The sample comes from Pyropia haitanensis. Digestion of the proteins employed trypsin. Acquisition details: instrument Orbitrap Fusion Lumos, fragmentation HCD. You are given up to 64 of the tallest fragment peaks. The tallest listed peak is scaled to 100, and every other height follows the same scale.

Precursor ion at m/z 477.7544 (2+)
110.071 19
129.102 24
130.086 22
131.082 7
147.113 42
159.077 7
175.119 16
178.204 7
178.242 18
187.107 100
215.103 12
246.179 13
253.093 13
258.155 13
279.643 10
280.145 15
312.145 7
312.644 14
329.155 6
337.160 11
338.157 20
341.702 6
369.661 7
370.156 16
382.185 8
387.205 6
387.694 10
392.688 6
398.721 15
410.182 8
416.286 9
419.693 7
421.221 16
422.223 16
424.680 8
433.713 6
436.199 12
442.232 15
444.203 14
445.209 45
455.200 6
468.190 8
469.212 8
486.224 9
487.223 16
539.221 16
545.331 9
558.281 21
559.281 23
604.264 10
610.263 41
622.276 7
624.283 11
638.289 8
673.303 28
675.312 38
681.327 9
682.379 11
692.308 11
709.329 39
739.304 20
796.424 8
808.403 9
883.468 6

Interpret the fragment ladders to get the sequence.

Given a precursor m/z of 477.7544 and a charge of 2+, the neutral mass equals 953.494 Da.

y ladder (C-terminus first), start = water + proton (19.018):
y1 147.113: +128.095 = K
y2 246.179: +99.066 = V
y4 416.286: +170.107 = a gap, perhaps A + V, or G + L/I
y5 545.331: +129.045 = E
y6 682.379: +137.048 = H
y7 796.424: +114.045 = N
y8 883.468: +87.044 = S
Gap between the last y ion and the whole peptide (MH+): 71.03 = A

b ladder, read from the N-terminal end, beginning with a proton (1.007):
b2 159.077: +158.070 = a gap, perhaps A + S, or G + T
b4 410.182: +251.105 = a gap, perhaps H + N
b5 539.221: +129.039 = E
b6 610.263: +71.042 = A
b7 709.329: +99.066 = V
b8 808.403: +99.074 = V
Delta mass, final b ion to full peptide (MH+ minus water): 128.09 = K

ASNHEAVVK matches; calculated mass 953.493 Da.

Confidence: 99%
Ions assigned:
* 110.071 = immonium H
* 129.102 = y1-H2O
* 130.086 = y1-NH3
* 131.082 = a2
* 147.113 = y1
* 159.077 = b2
* 246.179 = y2
* 341.702 = y6²⁺
* 382.185 = a4
* 398.721 = y7²⁺
* 410.182 = b4
* 416.286 = y4
* 442.232 = y8²⁺
* 539.221 = b5
* 545.331 = y5
* 610.263 = b6
* 682.379 = y6
* 692.308 = b7-NH3
* 709.329 = b7
* 796.424 = y7
* 808.403 = b8
* 883.468 = y8